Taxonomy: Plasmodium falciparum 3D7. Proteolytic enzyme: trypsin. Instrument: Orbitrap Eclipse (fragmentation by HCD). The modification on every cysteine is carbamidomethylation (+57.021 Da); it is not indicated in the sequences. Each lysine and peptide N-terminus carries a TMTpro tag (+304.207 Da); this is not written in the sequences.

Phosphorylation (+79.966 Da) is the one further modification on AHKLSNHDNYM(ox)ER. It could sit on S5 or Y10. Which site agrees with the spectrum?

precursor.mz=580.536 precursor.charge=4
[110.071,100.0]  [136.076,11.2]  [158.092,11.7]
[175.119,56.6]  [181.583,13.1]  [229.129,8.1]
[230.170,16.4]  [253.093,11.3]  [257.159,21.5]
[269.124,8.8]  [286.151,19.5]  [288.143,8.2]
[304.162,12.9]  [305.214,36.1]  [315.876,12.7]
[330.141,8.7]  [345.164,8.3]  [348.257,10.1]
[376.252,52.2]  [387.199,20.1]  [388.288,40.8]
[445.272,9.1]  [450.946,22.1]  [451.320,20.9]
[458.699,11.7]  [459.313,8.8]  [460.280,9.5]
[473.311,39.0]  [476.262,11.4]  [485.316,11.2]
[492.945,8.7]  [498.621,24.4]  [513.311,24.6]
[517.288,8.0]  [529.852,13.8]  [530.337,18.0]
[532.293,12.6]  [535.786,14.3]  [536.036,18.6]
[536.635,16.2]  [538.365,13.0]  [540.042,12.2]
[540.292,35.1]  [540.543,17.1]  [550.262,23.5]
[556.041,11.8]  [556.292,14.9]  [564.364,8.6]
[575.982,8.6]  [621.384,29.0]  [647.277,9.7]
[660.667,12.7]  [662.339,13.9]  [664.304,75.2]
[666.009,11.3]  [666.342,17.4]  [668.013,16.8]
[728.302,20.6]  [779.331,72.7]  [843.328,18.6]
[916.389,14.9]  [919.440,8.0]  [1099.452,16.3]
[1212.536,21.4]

The location is S5: AHKLS(ph)NHDNYM(ox)ER. S5, not Y10, is consistent with y5 at 728.302 and y6 at 843.328.

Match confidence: firm
Ions assigned: imm. H (110.071), y5-CH4SO (664.304), y6-CH4SO (779.331), y1 (175.119), b1 (376.252), b3++ (473.311), tag ion (305.214), b6-H3PO4++ (621.384), b2 (513.311), y4-CH4SO (550.262), b2++ (257.159), y5 (728.302), y3-CH4SO (387.199), y2-H2O (286.151), y6 (843.328), y7-CH4SO (916.389), precursor-H3PO4++++ 13C (556.292), b4++ (529.852), y2 (304.162), b3+++ (315.876), precursor-H3PO4++++ (556.041), y1-NH3 (158.092), a2 (485.316), imm. Y (136.076), a1 (348.257), b5-H3PO4++ (564.364)